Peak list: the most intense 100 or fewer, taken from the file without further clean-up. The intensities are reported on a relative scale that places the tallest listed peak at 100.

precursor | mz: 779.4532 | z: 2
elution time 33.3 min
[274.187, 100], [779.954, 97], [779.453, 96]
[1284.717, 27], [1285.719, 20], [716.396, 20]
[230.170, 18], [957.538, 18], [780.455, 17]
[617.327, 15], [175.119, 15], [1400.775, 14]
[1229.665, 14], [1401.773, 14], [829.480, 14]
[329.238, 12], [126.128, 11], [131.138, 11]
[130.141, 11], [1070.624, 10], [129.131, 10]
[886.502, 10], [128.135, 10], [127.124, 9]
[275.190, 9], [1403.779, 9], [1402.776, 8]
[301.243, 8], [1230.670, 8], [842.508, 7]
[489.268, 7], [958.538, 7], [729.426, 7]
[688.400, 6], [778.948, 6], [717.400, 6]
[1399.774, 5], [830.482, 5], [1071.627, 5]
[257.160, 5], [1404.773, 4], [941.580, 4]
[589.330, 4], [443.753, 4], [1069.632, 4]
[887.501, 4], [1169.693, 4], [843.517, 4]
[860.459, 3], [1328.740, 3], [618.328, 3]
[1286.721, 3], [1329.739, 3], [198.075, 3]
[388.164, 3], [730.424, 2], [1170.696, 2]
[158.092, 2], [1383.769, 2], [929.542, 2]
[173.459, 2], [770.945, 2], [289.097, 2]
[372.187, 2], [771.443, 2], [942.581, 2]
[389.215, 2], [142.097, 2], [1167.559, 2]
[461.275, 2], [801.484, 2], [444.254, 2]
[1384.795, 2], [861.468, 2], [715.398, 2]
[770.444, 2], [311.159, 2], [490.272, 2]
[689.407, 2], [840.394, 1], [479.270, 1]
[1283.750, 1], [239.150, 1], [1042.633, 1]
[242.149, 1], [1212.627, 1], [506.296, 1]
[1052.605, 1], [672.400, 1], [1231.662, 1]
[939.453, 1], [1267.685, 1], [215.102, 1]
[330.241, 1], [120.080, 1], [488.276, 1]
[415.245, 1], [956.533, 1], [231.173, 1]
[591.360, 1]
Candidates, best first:
  (+229.16)-VC(+57.02)QVIGAIVDVR [99%]
PTMs: a TMT 6/10/11-plex tag on the N-terminus and carbamidomethylation on C2 | Matched intensity: 87% | Cleavages seen: 11 of 11 | Order not fixed by the main ion series: none
Annotated peaks: 126.13 -> reporter; 127.12 -> reporter; 128.14 -> reporter; 129.13 -> reporter; 130.14 -> reporter; 131.14 -> reporter; 158.09 -> y1-NH3; 175.12 -> y1; 215.10 -> internal VD; 230.17 -> intact tag; 231.17 -> intact tag isotope; 242.15 -> internal IGA; 257.16 -> y2-NH3; 274.19 -> y2; 275.19 -> y2 isotope; 289.10 -> internal C(+57.02)Q; 301.24 -> a1; 329.24 -> b1; 330.24 -> b1 isotope; 372.19 -> y3-NH3; 388.16 -> internal C(+57.02)QV; 389.22 -> y3; 461.28 -> a2; 489.27 -> b2; 490.27 -> b2 isotope; 589.33 -> a3; 617.33 -> b3; 618.33 -> b3 isotope; 672.40 -> y6; 688.40 -> a4; 689.41 -> a4 isotope; 716.40 -> b4; 717.40 -> b4 isotope; 729.43 -> y7; 730.42 -> y7 isotope; 770.44 -> p-H2O++; 770.95 -> p-NH3++; 771.44 -> p-NH3++ isotope; 779.45 -> p++; 779.95 -> p++ isotope; 780.46 -> p++ 2nd isotope; 801.48 -> a5; 829.48 -> b5; 830.48 -> b5 isotope; 842.51 -> y8; 843.52 -> y8 isotope; 886.50 -> b6; 887.50 -> b6 isotope; 929.54 -> a7; 941.58 -> y9; 942.58 -> y9 isotope; 957.54 -> b7; 958.54 -> b7 isotope; 1042.63 -> a8; 1052.61 -> b8-H2O; 1069.63 -> y10; 1070.62 -> b8; 1071.63 -> b8 isotope; 1169.69 -> b9; 1170.70 -> b9 isotope; 1229.67 -> y11; 1230.67 -> y11 isotope; 1267.69 -> b10-NH3; 1284.72 -> b10; 1285.72 -> b10 isotope; 1286.72 -> b10 2nd isotope

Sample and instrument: Sample species: Arabidopsis thaliana. The proteins underwent trypsin digestion. Mass spectrometer: Q Exactive. Fragmentation method: HCD.